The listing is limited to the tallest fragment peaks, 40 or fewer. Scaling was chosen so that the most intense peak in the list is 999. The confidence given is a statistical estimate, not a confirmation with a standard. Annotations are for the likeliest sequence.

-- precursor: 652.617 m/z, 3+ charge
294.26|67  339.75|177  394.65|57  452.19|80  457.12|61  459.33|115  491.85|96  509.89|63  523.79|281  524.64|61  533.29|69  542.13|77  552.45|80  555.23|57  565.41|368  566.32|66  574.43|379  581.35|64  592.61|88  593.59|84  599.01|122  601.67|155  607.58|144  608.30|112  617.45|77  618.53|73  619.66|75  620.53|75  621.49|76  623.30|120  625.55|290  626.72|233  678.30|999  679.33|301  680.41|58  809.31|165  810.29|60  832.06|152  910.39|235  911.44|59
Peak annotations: y_3 at 452.19; y_4 at 581.35; y_5 at 678.30; y_5++ at 339.75; y_6 at 809.31; y_7 at 910.39; y_13++ at 832.06; b_2 at 294.26; b_3 at 457.12; b_6++ at 394.65; b_8++ at 523.79; b_9++ at 574.43; b_5-H2O at 623.30; b_9-H2O++ at 565.41; b_7++ or b_11+++ at 459.33; y_5 isotope at 679.33; y_6 isotope at 810.29; y_7 isotope at 911.44
Proposed peptide: HRYPSM[Oxidation]EETMPENYR
Conf.: very strong
Alternatives: nothing close
Mods: oxidation on M6
Calculated mass: 1954.8302 Da
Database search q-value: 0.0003
Neutral mass: 1954.829 Da
Order not shown by the fragments: H1-R2, P4-M6, N13-R15

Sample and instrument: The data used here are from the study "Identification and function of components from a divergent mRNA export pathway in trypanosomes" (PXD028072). Sample: Trypanosoma cruzi Dm28c. The study looks for protein interactors of the mRNA export factors TcSub2 and TceIF4AIII in Trypanosoma cruzi, to find new parts of the trypanosome mRNA maturation and export machinery. Each bait purification is paired with a wild-type control purification. Sample conditions: strain: Dm28c; treatment: pull-down bait TcSub2. The sample was digested using trypsin. The instrument in this experiment was LTQ Orbitrap XL ETD. Fragment m/z values are accurate only to about 0.5.